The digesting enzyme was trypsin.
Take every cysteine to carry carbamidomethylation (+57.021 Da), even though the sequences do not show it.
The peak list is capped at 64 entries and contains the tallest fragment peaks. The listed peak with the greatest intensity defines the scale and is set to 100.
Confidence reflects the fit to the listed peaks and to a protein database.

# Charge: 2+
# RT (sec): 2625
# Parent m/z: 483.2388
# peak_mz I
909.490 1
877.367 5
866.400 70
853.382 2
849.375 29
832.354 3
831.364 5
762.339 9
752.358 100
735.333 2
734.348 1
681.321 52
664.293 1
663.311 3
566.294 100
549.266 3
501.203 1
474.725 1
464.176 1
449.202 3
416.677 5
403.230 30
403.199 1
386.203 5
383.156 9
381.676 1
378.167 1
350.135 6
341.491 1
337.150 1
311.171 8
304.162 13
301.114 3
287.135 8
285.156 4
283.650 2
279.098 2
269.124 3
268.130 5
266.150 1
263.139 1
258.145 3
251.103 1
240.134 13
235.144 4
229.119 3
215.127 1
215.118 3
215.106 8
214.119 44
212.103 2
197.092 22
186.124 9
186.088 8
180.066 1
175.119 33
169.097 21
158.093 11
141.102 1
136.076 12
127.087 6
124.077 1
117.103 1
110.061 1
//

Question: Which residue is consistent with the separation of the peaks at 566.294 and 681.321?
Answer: Subtraction gives 115.027, which matches the residue mass of aspartate (D) (115.027).

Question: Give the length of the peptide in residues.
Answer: 8 residues long.

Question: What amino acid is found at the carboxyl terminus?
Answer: Arginine [R].

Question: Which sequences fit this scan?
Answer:
* VNADYVER (confidence 0.99)

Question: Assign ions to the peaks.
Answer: 566.29 -> y4, 752.36 -> y6, 866.40 -> y7, 681.32 -> y5, 214.12 -> b2, 175.12 -> y1, 403.23 -> y3, 849.38 -> y7-NH3, 197.09 -> b2-NH3, 304.16 -> y2, 136.08 -> imm(Y), 158.09 -> y1-NH3, 186.12 -> a2, 383.16 -> b4-NH3, 186.09 -> internal NA, 287.14 -> y2-NH3, 350.14 -> internal ADY, 386.20 -> y3-NH3, 268.13 -> b3-NH3, 285.16 -> b3, 235.14 -> internal YV-CO, 549.27 -> y4-NH3, 229.12 -> internal VE, 301.11 -> internal NAD, 663.31 -> y5-H2O, 449.20 -> internal ADYV, 735.33 -> y6-NH3, 279.10 -> internal DY, 283.65 -> y4^2+, 251.10 -> internal DY-CO, 378.17 -> internal DYV, 664.29 -> y5-NH3, 263.14 -> internal YV, 734.35 -> y6-H2O, 474.73 -> precursor-NH3^2+, 464.18 -> internal NADY

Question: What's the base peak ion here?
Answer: The signal at m/z 566.294 corresponds to y4, namely the last 4 residues (YVER), charge 1+.